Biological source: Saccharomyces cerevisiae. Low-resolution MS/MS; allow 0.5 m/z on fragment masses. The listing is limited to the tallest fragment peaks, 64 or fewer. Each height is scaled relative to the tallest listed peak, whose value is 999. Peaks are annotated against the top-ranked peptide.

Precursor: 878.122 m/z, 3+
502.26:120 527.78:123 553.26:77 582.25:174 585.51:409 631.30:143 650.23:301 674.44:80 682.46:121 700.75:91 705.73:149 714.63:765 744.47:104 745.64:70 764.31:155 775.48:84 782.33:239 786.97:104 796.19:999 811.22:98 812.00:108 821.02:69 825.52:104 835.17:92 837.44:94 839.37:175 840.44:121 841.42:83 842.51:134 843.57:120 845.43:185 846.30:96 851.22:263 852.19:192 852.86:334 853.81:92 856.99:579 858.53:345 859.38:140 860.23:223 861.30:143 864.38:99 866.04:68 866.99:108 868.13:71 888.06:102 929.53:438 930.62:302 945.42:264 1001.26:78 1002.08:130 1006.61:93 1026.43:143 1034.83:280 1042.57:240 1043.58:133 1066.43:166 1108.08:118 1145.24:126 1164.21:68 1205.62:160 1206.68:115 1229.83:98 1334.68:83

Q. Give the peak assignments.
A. 502.26 is y4 | 631.30 is y5 +E | 744.47 is y6 +L | 858.53 is y7 +N | 929.53 is y8 +A | 1042.57 is y9 +L | 1205.62 is y10 +Y | 1334.68 is y11 +E | 764.31 is y19+++ | 674.44 is b4 | 527.78 is b7++ +HNE | 585.51 is b8++ +D | 650.23 is b9++ +E | 714.63 is b10++ +E | 796.19 is b11++ +Y | 852.86 is b12++ +L | 888.06 is b13++ +A | 945.42 is b14++ +N | 1001.26 is b15++ +L | 1066.43 is b16++ +E | 1229.83 is b19++ +TIL | 786.97 is b11-H2O++ | 1164.21 is b18-H2O++ | 859.38 is y7 M+1 | 930.62 is y8 M+1 | 1043.58 is y9 M+1 | 1206.68 is y10 M+1

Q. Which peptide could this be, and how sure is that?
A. (tmt)-IIM(ox)AHNEDEEYLANLETILR
Probability correct: 99%

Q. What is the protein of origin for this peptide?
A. Nucleoporin NUP120 (NUP120, P35729), residues 432 to 451.

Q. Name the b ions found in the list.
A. b4, b7, b8, b9, b10, b11, b12, b13, b14, b15, b16 and b19.

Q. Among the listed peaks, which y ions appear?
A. y4, y5, y6, y7, y8, y9, y10, y11 and y19.